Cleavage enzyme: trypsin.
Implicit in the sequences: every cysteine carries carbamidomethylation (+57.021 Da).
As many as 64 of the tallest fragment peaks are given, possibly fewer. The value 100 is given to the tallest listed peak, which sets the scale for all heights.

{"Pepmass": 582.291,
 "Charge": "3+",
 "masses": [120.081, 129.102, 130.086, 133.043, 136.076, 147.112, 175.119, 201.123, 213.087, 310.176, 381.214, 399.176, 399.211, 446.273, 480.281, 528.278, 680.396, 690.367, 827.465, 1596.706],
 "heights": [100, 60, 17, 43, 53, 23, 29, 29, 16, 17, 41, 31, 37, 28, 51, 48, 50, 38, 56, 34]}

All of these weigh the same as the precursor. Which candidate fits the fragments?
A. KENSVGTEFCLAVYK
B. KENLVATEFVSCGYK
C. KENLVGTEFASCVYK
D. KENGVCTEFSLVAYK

D, that is, KENGVCTEFSLVAYK.

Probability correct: 99%
Fragment matches: 147.112: y(1), 310.176: y(2), 381.214: y(3), 480.281: y(4), 680.396: y(6), 827.465: y(7), 528.278: b(5), 129.102: y(1)-H2O, 130.086: y(1)-NH3, 201.123: internal SL, 120.081: immonium F, 133.043: immonium C(cam), 136.076: immonium Y